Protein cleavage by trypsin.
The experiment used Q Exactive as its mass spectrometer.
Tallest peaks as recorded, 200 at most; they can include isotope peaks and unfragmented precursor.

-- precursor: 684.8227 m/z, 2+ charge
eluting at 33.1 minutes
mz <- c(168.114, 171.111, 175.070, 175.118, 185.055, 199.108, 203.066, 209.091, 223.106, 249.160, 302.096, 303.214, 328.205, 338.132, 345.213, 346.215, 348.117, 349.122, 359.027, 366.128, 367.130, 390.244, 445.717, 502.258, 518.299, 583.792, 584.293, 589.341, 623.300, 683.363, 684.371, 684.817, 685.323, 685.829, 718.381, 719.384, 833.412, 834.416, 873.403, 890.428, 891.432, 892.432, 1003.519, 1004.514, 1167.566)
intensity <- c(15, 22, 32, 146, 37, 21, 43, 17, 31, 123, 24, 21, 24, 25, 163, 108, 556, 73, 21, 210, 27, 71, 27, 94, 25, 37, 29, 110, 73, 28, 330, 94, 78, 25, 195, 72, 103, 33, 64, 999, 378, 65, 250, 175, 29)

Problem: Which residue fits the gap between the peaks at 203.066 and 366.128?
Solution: The spacing of 163.062 matches tyrosine (Y), whose residue mass is 163.063.

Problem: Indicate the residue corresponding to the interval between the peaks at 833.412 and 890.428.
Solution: The distance between the peaks is 57.016, which fits the residue mass of glycine (G), 57.021.

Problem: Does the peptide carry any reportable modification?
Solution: Negative.

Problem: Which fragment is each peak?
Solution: 175.118 (y1 +R); 303.214 (y2 +K); 390.244 (y3 +S); 518.299 (y4 +Q); 589.341 (y5 +A); 718.381 (y6 +E); 833.412 (y7 +D); 890.428 (y8 +G); 445.717 (y8^2); 1003.519 (y9 +I); 502.258 (y9^2); 583.792 (y10^2 +Y); 203.066 (b2 +DS); 366.128 (b3 +Y); 873.403 (y8-17); 185.055 (b2-18); 348.117 (b3-18); 175.070 (a2); 338.132 (a3); 684.817 (parent^2); 171.111 (internal-IG); 302.096 (internal-GDE); 349.122 (b3-18 isotope); 367.130 (b3 isotope); 584.293 (y10^2 isotope); 685.323 (parent^2 isotope); 685.829 (parent^2 2nd isotope); 719.384 (y6 isotope); 834.416 (y7 isotope); 891.432 (y8 isotope); 892.432 (y8 2nd isotope); 1004.514 (y9 isotope)

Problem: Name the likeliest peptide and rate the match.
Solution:
  DSYIGDEAQSKR [0.99]